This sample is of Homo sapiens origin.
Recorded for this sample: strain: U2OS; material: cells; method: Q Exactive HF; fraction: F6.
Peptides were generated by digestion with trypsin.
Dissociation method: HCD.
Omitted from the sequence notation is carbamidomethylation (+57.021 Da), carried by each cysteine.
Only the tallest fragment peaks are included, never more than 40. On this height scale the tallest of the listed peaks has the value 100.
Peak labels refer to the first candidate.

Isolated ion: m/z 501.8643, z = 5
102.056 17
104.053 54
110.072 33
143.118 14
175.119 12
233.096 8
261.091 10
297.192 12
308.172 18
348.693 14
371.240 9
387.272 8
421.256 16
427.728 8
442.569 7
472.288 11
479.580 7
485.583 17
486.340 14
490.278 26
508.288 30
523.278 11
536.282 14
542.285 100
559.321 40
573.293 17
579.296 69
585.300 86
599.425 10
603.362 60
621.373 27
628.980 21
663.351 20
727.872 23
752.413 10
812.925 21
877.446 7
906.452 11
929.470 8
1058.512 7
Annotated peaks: immonium E (102.056); immonium M (104.053); immonium H (110.072); a2 (143.118); y1 (175.119); int(ME-CO) (233.096); int(ME) (261.091); b3 (308.172); y6++ (348.693); y3 (371.240); b4 (421.256); y8++ (427.728); y12+++ (442.569); y4 (472.288); y13+++ (485.583); b5-H2O (490.278); b5 (508.288); y14+++ (523.278); y15+++ (542.285); y5 (559.321); y16+++ (585.300); b6-H2O (603.362); b6 (621.373); y17+++ (628.980); y12++ (663.351); y13++ (727.872); b7 (752.413); y15++ (812.925); y16++ (877.446)
Candidate peptides:
#1 AVHISIMEGLESLRDSAHSTPVR (99%)
Formula: C106H177N33O35S
Share of listed intensity explained: 80%
Bonds covered: 15 of 22
Species: Homo sapiens